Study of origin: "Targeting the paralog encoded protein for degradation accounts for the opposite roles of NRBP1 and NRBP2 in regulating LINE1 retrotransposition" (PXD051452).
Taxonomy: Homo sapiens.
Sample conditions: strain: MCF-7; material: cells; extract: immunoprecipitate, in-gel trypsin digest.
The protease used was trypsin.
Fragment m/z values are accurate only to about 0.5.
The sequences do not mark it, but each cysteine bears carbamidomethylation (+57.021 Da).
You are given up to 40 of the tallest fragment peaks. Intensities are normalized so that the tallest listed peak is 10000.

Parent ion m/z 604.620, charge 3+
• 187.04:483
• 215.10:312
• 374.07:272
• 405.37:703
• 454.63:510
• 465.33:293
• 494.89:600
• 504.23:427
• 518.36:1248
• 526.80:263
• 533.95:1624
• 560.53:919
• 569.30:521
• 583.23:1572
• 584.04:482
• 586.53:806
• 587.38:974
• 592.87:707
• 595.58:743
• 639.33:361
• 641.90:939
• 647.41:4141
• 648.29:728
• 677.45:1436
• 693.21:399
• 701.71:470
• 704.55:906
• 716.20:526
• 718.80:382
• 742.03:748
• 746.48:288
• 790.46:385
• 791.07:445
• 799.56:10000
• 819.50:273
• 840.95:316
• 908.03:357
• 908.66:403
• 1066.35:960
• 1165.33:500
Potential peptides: {"DVDEAYMNKVELE[+14.0157]SR": "85%"}
Modified residues: methylation on E13
Calculated monoisotopic mass: 1810.8407 Da
Matched intensity: 75%
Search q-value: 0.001
Source protein: Keratin, type II cytoskeletal 8 (KRT8, P05787)
Protein's organism: Homo sapiens
Measured neutral mass: 1810.838 Da
Stretches of unproven order: D1-V2, N8-K9, E13-S14
Fragment matches: 187.04 [a2+] | 215.10 [b2+] | 405.37 [y3+] | 494.89 [y8++] | 518.36 [y4+] | 533.95 [b9++] | 560.53 [y9++] | 583.23 [b10++] | 641.90 [y10++] | 647.41 [y5+] | 648.29 [y5+ M+1] | 677.45 [y11++] | 693.21 [b6+] | 704.55 [b12++] | 742.03 [y12++] | 746.48 [y6+] | 790.46 [y13-H2O++] | 799.56 [y13++] | 819.50 [b14++] | 1066.35 [b9+]